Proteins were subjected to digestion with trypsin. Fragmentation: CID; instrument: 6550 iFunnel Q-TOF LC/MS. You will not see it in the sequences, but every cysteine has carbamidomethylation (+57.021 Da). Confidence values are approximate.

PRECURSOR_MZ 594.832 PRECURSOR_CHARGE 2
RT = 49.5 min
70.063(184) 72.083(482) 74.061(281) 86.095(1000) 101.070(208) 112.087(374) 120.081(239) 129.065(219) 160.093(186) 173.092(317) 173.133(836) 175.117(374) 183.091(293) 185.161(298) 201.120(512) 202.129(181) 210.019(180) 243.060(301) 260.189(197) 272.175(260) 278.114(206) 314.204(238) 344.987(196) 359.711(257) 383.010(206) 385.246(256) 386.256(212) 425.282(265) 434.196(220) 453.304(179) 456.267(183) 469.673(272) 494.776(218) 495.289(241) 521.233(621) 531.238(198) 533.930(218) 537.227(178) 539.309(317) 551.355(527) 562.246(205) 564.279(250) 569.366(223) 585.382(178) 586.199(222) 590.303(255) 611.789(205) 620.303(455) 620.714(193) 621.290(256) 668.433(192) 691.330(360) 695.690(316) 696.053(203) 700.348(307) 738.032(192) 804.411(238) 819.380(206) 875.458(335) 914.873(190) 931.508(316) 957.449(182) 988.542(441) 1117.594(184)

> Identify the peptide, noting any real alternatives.
1. TVLALAVSSDGR 98%

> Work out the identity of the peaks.
mz,ion
86.10,imm(L/I)
521.23,y5
551.36,b6-H2O
201.12,b2
72.08,imm(V)
620.30,y6
988.54,y10
175.12,y1
112.09,imm(R-NH3)
691.33,y7
875.46,y9
74.06,a1
385.25,b4
314.20,b3
804.41,y8
569.37,b6
434.20,y4
494.78,y10²⁺
668.43,b7